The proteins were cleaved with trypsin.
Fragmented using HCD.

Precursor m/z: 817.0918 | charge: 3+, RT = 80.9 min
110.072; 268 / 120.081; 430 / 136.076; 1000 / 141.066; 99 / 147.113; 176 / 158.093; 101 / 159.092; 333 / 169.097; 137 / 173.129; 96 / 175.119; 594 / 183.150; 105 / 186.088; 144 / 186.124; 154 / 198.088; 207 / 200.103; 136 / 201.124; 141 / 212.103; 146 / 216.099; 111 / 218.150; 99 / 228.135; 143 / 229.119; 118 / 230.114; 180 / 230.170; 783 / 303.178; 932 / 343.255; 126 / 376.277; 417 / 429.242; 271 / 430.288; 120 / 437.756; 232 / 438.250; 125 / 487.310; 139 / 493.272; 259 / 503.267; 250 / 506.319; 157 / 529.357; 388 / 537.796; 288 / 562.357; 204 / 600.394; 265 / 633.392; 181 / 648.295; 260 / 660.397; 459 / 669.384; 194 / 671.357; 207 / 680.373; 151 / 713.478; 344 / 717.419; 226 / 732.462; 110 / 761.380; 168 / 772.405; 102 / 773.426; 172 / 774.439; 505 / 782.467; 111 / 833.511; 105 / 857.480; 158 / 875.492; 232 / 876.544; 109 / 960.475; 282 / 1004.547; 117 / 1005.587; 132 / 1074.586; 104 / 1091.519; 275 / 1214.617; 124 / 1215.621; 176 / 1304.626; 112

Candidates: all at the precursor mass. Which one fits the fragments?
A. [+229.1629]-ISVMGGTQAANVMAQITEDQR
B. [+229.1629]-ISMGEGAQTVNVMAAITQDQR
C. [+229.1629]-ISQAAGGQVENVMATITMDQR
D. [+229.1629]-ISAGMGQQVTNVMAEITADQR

A: [+229.1629]-ISVMGGTQAANVMAQITEDQR. Number of matched b and y ions: 15 for A, 4 for B, 4 for C and 4 for D.

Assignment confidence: 90%
Ions assigned:
- y1-17, 158.093
- y1, 175.119
- int GGT-18, 198.088
- int GGT, 216.099
- cleaved tag, 230.170
- y2, 303.178
- b1, 343.255
- b2, 430.288
- b3, 529.357
- y5, 648.295
- b4, 660.397
- b5, 717.419
- y6, 761.380
- b6, 774.439
- b7-18, 857.480
- b7, 875.492
- y8, 960.475
- b9, 1074.586
- y9, 1091.519
- y11, 1304.626